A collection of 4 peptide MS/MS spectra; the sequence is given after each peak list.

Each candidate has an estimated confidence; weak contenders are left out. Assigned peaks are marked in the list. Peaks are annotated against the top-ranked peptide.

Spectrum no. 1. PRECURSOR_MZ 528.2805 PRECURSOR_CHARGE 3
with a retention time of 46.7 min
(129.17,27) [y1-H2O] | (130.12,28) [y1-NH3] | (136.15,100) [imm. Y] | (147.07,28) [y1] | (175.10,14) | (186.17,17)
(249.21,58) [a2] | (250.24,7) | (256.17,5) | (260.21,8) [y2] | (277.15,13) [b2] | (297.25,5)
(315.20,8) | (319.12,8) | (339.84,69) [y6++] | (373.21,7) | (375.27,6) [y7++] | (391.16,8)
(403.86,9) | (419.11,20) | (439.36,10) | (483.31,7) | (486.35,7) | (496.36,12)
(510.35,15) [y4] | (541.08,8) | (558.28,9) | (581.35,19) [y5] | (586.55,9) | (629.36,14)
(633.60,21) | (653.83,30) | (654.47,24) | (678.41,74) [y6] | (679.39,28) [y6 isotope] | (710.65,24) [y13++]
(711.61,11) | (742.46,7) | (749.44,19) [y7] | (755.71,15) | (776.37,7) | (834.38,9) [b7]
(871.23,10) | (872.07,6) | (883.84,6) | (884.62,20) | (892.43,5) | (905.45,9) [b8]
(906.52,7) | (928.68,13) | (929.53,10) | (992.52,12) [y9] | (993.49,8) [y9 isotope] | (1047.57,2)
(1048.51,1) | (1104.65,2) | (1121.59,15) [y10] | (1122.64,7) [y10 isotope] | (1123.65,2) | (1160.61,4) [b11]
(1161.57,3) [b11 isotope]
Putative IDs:
#1 YLGKEGWAPASYLK | 99%
Chemical formula: C76H111N17O20
Cleavages seen: 11 of 13
Protein match: SH3 and PX domain-containing protein 2A (SH3PXD2A, Q5TCZ1)
Location: 308-321
Observed mass: 1581.820 Da

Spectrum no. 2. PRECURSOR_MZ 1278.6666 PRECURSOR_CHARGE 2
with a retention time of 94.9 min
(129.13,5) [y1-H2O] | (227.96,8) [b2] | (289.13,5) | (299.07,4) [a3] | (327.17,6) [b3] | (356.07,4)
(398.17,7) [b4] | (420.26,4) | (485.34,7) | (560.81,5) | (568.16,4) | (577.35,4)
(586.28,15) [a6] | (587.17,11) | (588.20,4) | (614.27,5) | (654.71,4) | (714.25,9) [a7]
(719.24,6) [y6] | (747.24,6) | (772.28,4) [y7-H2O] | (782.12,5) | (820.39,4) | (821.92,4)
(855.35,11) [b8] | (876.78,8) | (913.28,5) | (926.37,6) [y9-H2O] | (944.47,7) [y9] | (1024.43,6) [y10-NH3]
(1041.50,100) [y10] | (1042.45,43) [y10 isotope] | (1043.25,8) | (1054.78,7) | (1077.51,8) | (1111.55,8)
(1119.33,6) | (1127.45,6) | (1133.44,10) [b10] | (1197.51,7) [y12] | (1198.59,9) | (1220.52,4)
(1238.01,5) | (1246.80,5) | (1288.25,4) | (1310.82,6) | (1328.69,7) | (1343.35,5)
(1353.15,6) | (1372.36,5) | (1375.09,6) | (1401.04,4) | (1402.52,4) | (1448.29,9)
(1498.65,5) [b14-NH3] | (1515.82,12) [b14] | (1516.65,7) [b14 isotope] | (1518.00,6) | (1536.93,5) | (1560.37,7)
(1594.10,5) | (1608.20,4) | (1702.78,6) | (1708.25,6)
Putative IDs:
#1 (ac)-ANVADTKLYDILGVPPGASENELK | 90%
Chemical formula: C113H182N28O39
Cleavages seen: 9 of 23
Protein match: DnaJ homolog subfamily A member 2 (DNAJA2, O60884)
Location: 2-25
Observed mass: 2555.319 Da

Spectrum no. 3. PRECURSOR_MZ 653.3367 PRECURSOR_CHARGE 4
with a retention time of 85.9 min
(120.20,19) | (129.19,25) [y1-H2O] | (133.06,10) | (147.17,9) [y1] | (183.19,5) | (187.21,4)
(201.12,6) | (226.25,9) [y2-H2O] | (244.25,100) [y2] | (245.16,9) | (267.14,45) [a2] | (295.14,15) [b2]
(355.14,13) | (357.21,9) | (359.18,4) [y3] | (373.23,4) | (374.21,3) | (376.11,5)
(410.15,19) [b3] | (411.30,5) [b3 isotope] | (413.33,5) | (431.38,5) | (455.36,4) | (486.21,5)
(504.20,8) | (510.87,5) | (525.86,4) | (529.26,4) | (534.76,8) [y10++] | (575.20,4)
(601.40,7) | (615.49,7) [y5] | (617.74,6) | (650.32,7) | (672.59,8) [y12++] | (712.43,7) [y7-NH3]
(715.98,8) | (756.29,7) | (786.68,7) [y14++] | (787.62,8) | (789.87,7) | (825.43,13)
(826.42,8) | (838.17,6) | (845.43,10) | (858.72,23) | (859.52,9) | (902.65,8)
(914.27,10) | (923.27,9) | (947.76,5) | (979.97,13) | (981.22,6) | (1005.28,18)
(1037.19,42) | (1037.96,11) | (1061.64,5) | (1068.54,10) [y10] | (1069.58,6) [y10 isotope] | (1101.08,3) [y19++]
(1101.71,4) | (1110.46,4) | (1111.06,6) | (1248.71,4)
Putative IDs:
#1 FFDLQM(ox)QLLDKFPIEGGQKDPK | 99%
Chemical formula: C120H184N28O35S
Cleavages seen: 9 of 21
Protein match: SH3 and PX domain-containing protein 2A (SH3PXD2A, Q5TCZ1)
Location: 47-68
Observed mass: 2609.318 Da

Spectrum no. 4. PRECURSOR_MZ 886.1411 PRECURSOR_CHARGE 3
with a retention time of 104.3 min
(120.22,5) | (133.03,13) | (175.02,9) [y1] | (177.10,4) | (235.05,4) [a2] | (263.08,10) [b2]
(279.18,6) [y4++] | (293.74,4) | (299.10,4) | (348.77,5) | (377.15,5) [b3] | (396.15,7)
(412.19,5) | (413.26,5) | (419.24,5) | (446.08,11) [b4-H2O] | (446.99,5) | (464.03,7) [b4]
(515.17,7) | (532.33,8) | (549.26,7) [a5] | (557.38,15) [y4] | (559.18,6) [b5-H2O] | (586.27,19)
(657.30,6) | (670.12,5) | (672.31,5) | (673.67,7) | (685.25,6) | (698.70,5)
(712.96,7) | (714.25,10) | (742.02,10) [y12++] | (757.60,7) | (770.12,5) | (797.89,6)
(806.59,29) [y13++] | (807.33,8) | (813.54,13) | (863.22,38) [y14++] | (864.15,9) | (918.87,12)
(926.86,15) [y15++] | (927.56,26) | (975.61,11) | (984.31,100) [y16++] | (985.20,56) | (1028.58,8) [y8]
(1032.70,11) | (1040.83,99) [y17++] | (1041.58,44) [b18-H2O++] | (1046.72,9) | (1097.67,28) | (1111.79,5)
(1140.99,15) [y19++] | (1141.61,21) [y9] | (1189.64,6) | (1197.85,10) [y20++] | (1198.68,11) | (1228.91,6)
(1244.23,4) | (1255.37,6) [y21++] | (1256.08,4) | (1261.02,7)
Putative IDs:
#1 FDNSLINQIENLNIQVEDIRIR | 99%
Chemical formula: C115H190N34O38
Cleavages seen: 14 of 21
Protein match: Lysyl oxidase homolog 2 (LOXL2, Q9Y4K0)
Location: 168-189
Observed mass: 2655.401 Da

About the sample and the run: Species sampled: Homo sapiens. Interactome study of the invadopodia scaffold protein TKS5 (SH3PXD2A) in MDA-MB-231 breast cancer cells plated for 90 min on fibrillar type I collagen. Anti-GFP immunoprecipitates from cells stably expressing TKS5-GFP were compared with those from parental cells not expressing TKS5-GFP, in biological triplicate. Enzyme: trypsin. Spectra from Orbitrap Fusion, fragmentation method HCD. Fragment tolerance: 0.5 m/z.